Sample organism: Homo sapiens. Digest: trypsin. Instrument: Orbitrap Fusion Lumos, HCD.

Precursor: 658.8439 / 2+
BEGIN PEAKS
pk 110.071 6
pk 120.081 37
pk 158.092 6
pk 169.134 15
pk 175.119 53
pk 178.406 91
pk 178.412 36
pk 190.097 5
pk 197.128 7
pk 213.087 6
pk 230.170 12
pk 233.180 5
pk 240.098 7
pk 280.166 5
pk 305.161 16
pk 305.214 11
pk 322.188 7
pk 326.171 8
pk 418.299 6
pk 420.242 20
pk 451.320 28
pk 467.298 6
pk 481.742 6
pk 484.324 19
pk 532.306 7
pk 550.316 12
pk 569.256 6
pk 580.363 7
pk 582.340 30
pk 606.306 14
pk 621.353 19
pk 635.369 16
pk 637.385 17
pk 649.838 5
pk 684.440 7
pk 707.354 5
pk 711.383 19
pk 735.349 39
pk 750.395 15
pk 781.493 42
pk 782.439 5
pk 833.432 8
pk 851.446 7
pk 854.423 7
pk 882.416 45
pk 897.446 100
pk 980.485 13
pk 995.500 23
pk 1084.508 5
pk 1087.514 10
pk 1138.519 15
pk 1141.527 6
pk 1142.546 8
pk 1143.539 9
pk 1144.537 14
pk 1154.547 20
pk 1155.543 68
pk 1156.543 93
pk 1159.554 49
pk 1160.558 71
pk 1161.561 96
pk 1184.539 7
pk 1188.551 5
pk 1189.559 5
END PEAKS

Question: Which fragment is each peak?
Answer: y1 175.119, y2 322.188, y4 582.340, y5 711.383, y7 897.446, b1 420.242, b3 606.306, b4 735.349, b5 882.416, b6 995.500, y1-17 158.092, y2-17 305.161, a4 707.354, a5 854.423, prec-18^2+ 649.838, F immonium 120.081, cleaved tag 305.214

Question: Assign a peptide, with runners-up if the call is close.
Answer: [+304.2071]-DGEEFLFR 99%

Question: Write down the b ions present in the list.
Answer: b1, b3, b4, b5 and b6.

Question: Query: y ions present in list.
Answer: y1, y2, y4, y5 and y7.

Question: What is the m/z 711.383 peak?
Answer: m/z 711.383 is y5: the last 5 residues (EFLFR), charge 1+.